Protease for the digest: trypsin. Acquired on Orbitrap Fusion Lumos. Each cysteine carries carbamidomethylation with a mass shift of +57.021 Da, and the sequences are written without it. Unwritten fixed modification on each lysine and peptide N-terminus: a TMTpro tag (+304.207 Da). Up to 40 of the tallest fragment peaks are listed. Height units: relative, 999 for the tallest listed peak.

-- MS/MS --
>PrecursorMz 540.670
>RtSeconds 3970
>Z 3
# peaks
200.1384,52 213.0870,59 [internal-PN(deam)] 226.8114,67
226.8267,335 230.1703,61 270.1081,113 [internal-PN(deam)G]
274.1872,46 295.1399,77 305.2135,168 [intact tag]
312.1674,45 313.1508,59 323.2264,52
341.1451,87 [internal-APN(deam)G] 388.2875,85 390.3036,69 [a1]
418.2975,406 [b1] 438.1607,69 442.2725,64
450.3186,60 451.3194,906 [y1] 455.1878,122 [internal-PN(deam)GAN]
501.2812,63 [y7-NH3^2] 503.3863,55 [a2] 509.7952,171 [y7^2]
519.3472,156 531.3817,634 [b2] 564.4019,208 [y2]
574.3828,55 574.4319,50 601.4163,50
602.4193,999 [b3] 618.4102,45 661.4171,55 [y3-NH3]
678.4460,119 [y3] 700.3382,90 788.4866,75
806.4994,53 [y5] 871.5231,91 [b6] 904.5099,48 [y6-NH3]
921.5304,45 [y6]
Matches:
* LIAPN(deam)GANIK - almost certain, 98%
Modified residues: deamidation on N5
Theoretical neutral mass: 1618.9903 Da
Share of listed intensity explained: 74%
Organism: Bdellovibrio bacteriovorus
Observed mass: 1618.988 Da
Order not fixed by the main ion series: none